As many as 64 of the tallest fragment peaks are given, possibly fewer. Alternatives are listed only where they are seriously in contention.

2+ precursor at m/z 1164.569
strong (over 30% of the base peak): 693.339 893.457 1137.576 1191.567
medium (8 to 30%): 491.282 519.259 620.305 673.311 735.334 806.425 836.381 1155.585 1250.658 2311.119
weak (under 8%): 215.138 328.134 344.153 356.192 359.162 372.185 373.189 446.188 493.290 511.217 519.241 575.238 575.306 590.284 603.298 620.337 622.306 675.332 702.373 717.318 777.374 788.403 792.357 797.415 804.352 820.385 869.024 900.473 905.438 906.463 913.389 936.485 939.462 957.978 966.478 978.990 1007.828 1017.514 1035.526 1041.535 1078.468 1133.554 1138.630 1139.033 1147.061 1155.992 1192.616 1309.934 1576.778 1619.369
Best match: [Gln->pyro-Glu]-QFLFTDTQNLPFSLSDGSTVK, probability 99%
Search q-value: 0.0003 | Neutral mass: 2327.123 Da | Order taken from the database: Q1-F2, Q8-N9, P11-F12, S15-D16, G17-K21
Peak labels: y11+ = 1137.576, b10+ = 1191.567, y7+ = 693.339, y9+ = 893.457, b7+ = 836.381, b5+ = 620.305, y8+ = 806.425, b4+ = 519.259, y12+ = 1250.658, y5+ = 491.282, b6+ = 735.334, y19++ = 1035.526, y18++ = 978.990, y17++ = 905.438, b6-H2O+ = 717.318, int(TDTQ) = 446.188, y15++ = 797.415, b3+ = 372.185, int(QNL) = 356.192, y8-H2O+ = 788.403, y7-H2O+ = 675.332, y15-NH3+ = 1576.778, int(TQN) = 344.153

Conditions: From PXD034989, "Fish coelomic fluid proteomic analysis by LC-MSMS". Proteolytic enzyme: trypsin. Measured on timsTOF Pro.